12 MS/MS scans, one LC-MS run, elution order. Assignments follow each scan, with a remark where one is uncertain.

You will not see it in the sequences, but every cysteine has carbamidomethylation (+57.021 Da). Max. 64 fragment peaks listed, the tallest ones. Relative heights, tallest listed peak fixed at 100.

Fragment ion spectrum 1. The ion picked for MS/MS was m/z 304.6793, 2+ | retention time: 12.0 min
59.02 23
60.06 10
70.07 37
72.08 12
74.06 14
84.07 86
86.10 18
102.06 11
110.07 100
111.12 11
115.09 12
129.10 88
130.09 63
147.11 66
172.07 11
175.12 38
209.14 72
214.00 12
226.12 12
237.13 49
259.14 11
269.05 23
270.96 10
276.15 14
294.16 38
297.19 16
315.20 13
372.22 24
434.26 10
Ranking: no confident match

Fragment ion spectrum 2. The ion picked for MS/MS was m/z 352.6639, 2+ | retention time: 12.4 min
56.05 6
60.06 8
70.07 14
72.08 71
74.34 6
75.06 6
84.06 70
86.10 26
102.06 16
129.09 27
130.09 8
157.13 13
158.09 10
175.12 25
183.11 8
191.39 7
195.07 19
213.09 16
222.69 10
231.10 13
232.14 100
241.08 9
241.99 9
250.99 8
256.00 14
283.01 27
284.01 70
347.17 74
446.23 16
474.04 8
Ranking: no peptide assigned

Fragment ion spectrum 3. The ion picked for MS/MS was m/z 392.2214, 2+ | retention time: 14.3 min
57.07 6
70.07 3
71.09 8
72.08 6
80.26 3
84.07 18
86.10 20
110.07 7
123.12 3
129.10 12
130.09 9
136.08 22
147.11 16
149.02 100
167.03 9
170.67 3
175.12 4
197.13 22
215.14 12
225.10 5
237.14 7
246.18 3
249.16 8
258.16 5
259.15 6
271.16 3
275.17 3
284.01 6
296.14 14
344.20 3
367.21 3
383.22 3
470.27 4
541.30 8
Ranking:
1. ELASHVK (0.70)
Assigned peaks: 72.08 -> immonium V; 86.10 -> immonium L/I; 110.07 -> immonium H; 129.10 -> y1-H2O; 130.09 -> y1-NH3; 147.11 -> y1; 215.14 -> a2; 246.18 -> y2; 271.16 -> y5(2+); 296.14 -> internal ASH; 383.22 -> precursor-H2O(2+); 470.27 -> y4; 541.30 -> y5

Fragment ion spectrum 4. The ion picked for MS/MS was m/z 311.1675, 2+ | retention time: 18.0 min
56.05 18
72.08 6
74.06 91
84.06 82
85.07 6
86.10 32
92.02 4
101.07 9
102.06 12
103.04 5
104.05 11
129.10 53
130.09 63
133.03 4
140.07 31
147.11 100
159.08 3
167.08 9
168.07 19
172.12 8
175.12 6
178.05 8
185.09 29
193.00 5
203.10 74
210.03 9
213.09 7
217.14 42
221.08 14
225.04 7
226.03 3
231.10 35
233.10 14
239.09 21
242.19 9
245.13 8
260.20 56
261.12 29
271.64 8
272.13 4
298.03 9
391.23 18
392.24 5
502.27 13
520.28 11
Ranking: no confident match

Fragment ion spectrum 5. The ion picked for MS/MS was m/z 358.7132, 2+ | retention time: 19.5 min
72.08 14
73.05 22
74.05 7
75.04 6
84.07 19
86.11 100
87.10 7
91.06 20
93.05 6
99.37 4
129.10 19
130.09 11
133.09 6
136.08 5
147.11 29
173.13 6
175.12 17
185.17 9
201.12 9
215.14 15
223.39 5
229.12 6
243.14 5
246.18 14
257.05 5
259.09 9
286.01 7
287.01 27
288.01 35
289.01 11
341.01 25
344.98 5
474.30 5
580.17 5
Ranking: unassigned

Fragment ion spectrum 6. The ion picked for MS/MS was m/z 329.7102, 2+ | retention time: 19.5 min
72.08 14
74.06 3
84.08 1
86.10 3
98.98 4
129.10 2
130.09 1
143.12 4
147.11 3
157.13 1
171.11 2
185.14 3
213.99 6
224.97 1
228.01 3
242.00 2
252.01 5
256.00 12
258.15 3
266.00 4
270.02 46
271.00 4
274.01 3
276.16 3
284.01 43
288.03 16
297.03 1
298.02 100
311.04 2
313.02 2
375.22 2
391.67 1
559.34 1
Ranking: none found

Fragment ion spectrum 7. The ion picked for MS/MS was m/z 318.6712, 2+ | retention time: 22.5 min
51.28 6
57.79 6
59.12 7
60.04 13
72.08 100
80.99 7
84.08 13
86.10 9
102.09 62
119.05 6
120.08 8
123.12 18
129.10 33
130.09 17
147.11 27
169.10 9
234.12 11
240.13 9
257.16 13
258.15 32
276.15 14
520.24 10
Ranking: no peptide assigned

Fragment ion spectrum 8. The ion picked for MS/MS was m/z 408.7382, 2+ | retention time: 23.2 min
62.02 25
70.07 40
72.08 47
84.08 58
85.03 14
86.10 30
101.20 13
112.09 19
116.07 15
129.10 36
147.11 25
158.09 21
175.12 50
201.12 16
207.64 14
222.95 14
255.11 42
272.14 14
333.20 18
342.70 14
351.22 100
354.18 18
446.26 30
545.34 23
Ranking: no reliable match

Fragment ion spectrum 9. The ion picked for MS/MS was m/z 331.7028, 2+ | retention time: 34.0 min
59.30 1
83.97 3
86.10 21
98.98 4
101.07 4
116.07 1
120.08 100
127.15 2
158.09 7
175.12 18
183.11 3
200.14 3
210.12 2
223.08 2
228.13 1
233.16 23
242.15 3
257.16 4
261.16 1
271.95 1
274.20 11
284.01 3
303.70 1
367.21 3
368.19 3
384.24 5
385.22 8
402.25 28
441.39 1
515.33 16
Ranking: unassigned

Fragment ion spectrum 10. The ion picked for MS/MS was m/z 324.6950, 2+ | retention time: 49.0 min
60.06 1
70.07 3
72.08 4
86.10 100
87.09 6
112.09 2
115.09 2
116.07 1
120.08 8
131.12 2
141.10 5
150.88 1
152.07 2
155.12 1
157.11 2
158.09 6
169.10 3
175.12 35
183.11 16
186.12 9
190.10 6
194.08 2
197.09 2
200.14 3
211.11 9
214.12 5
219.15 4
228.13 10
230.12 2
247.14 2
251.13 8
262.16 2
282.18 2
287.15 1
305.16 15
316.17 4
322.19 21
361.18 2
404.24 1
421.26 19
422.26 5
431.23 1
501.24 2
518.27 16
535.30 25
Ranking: no reliable match

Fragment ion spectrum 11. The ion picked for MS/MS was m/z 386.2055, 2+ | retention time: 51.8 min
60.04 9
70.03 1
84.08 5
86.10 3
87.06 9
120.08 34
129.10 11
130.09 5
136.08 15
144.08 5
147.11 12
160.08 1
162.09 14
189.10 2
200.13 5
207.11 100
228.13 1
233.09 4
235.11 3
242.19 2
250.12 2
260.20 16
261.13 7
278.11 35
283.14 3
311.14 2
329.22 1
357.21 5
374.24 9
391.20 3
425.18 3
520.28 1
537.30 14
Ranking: no peptide assigned

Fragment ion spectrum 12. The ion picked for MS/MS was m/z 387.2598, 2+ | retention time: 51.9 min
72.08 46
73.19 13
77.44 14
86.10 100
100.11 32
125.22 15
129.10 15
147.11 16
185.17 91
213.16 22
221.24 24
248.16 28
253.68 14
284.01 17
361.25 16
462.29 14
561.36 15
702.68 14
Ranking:
1. LVVTLTK (0.90)
Assigned peaks: 72.08 -> immonium V; 86.10 -> immonium L/I; 129.10 -> y1-H2O; 147.11 -> y1; 185.17 -> a2; 213.16 -> b2; 248.16 -> y2; 361.25 -> y3; 462.29 -> y4; 561.36 -> y5

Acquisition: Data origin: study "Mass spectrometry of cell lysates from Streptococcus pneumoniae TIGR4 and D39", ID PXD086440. The study's record names Streptococcus pneumoniae TIGR4 and Streptococcus pneumoniae D39. Protein digestion was performed with trypsin. Mass spectrometer used: Q Exactive HF.